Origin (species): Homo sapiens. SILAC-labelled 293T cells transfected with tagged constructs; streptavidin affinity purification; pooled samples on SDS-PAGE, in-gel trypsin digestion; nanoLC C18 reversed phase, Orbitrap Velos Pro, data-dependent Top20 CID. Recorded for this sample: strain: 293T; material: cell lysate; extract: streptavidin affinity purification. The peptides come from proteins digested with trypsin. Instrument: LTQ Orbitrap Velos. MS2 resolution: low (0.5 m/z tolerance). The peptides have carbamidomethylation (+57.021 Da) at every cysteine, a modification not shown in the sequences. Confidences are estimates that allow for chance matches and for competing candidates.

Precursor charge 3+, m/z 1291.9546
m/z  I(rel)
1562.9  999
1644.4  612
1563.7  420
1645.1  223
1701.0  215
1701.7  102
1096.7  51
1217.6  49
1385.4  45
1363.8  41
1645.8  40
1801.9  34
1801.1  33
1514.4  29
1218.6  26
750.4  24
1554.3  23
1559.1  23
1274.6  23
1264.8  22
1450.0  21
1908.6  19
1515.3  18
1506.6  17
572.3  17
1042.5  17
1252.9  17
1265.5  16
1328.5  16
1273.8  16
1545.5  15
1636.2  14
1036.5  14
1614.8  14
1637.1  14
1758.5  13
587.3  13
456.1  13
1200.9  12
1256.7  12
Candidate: LCSIIYPEENEVTEFFVTLEKDPQQEDFLQGR, probability 90%
Modifications: only the fixed ones
Formula: C173H261N41O58S
Monoisotopic mass: 3872.8455 Da
Precursor error: -0.9 ppm
Protein match: E3 ubiquitin-protein ligase UBR4 (UBR4, Q5T4S7)
Location: 4335-4366
Precursor neutral mass: 3872.842 Da
Residues the ladder does not order: L1-C2, S3-I4, N10-D22, P23-R32
Ions assigned: y10 (1217.6), y23²⁺ (1385.4), y24²⁺ (1450.0), y25²⁺ (1514.4), y26²⁺ (1562.9), y27²⁺ (1644.4), y27³⁺ (1096.7), y28²⁺ (1701.0), y30²⁺ (1801.1), b5 (587.3), b6 (750.4), y10 iso1 (1218.6)